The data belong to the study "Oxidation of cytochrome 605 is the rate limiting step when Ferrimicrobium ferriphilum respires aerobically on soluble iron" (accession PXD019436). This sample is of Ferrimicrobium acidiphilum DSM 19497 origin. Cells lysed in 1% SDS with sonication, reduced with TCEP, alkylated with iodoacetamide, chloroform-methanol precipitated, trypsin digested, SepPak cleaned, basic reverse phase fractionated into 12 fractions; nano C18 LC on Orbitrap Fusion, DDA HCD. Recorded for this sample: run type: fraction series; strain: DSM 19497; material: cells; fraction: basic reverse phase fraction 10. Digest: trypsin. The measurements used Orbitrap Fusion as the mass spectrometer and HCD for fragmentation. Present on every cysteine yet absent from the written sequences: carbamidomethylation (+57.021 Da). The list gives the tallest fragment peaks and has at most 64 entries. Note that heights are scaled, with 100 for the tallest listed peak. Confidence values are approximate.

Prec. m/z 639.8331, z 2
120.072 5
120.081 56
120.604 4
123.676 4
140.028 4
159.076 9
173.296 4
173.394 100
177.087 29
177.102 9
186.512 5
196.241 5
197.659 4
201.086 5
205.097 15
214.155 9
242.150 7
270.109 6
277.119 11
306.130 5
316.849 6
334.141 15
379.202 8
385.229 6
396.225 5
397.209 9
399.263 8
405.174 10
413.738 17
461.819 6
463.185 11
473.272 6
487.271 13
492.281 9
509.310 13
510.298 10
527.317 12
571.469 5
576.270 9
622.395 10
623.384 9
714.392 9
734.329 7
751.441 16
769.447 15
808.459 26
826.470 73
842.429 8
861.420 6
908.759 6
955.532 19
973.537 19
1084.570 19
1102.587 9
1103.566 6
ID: QIATILEGFEAS, probability 99%
Calculated mass: 1277.6503 Da; Bond coverage: 6 of 11; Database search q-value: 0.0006; Source protein: (S)-3-amino-2-methylpropionate transaminase (davT1, A0A0D8FYL7); Location: 402-413; Protein's organism: Ferrimicrobium acidiphilum; Measured neutral mass: 1277.652 Da; Specificity: one end was not made by the enzyme; Order taken from the database: Q1-I2, A3-I5, L6-E7, A11-S12
Assignments: {"immonium F": 120.081, "y2-H2O": 159.076, "y2": 177.087, "internal-GF-CO": 177.102, "internal-EA": 201.086, "internal-GF": 205.097, "a2": 214.155, "b2": 242.150, "internal-FE": 277.119, "y3": 306.130, "internal-EGF": 334.141, "b4-H2O": 396.225, "b4-NH3": 397.209, "internal-IATI": 399.263, "internal-GFEA": 405.174, "internal-EGFE": 463.185, "b5-H2O": 509.310, "b5-NH3": 510.298, "b5": 527.317, "b6-H2O": 622.395, "b6-NH3": 623.384, "y7-H2O": 734.329, "b7-H2O": 751.441, "b7": 769.447, "b8-H2O": 808.459, "b8": 826.470, "b9-H2O": 955.532, "b9": 973.537, "b10-H2O": 1084.570, "b10": 1102.587}